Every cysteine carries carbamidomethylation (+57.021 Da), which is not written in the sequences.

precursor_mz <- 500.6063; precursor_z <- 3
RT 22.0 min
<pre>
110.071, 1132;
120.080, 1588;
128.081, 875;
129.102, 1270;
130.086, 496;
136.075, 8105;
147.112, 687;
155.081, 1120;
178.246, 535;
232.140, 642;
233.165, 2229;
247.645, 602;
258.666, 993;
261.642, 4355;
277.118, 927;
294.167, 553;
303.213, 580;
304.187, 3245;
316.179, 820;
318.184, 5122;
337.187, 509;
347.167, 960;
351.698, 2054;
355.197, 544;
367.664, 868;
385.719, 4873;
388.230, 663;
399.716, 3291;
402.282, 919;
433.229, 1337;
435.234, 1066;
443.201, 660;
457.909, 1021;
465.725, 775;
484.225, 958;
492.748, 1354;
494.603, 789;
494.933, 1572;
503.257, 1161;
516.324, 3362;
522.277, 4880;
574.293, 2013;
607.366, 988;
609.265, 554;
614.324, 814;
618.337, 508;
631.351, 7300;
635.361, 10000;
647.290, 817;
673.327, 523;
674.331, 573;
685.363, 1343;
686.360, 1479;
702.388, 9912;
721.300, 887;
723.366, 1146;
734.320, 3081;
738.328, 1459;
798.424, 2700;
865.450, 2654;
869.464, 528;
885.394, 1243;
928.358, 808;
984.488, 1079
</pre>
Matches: {"HRVELYADNVRK": "99%"}
Mods: none
Elemental formula: C65H106N22O19
Calculated monoisotopic mass: 1498.8005 Da
Matched intensity: 68%
Bond coverage: 9 of 11
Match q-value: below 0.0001
Order taken from the database: H1-R2, V3-E4
Marked peaks:
m/z 147.112: y1
m/z 303.213: y2
m/z 402.282: y3
m/z 516.324: y4
m/z 258.666: y4^2
m/z 631.351: y5
m/z 316.179: y5^2
m/z 702.388: y6
m/z 351.698: y6^2
m/z 865.450: y7
m/z 433.229: y7^2
m/z 294.167: b2
m/z 522.277: b4
m/z 261.642: b4^2
m/z 635.361: b5
m/z 318.184: b5^2
m/z 798.424: b6
m/z 399.716: b6^2
m/z 869.464: b7
m/z 435.234: b7^2
m/z 984.488: b8
m/z 492.748: b8^2
m/z 129.102: y1-H2O
m/z 130.086: y1-NH3
m/z 614.324: y5-NH3
m/z 685.363: y6-NH3
m/z 618.337: b5-NH3
m/z 607.366: a5
m/z 494.603: precursor-H2O^3
m/z 494.933: precursor-NH3^3
m/z 110.071: H immonium
m/z 136.075: Y immonium

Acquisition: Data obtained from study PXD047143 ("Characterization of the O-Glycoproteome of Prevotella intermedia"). Taxon: Prevotella intermedia ATCC 25611 = DSM 20706. Sample conditions: strain: ATCC 25611. Digested with trypsin. The data come from Orbitrap Fusion Lumos.